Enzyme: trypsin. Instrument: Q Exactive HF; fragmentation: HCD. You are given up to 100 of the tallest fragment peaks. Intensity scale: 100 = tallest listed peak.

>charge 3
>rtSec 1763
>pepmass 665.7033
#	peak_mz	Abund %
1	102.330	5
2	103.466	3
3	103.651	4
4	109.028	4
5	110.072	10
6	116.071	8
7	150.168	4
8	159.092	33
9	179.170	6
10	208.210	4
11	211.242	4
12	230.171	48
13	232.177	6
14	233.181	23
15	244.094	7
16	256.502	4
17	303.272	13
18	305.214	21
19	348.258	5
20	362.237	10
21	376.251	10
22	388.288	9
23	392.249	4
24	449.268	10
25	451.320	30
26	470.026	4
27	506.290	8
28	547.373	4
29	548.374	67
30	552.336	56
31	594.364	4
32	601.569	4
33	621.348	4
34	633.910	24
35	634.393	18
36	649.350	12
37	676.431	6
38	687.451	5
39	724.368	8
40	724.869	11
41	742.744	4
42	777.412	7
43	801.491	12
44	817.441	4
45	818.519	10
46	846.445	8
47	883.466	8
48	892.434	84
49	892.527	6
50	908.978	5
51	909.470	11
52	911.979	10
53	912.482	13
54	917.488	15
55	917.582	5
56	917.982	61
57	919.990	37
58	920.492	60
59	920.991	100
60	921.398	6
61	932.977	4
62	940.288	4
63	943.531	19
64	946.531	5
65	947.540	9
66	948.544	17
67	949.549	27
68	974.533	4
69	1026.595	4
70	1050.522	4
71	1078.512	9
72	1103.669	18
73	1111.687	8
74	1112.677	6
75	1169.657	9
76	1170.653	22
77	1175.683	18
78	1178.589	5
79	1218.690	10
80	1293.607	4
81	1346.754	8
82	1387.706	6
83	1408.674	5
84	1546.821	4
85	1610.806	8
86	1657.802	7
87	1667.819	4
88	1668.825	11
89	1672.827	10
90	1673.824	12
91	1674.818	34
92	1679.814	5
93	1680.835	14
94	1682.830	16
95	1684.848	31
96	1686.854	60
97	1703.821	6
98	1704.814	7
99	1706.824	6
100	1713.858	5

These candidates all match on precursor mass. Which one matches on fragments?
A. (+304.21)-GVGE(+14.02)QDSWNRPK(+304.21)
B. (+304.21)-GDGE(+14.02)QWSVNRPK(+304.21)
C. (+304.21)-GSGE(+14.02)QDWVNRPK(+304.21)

Option C, (+304.21)-GSGE(+14.02)QDWVNRPK(+304.21).

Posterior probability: 90%
Annotated peaks:
* 892.434 = b6
* 548.374 = y2
* 552.336 = y6^2+
* 159.092 = W immonium
* 451.320 = y1
* 305.214 = cleaved tag
* 1103.669 = y6
* 649.350 = b4
* 801.491 = y4-NH3
* 724.869 = b10^2+ isotope
* 362.237 = b1
* 1218.690 = y7
* 818.519 = y4
* 449.268 = b2
* 1078.512 = b7
* 724.368 = b10^2+
* 506.290 = b3
* 1346.754 = y8
* 777.412 = b5
* 687.451 = y3-NH3
* 917.582 = y5
* 817.441 = y11^2+
* 1050.522 = a7
* 1546.821 = y10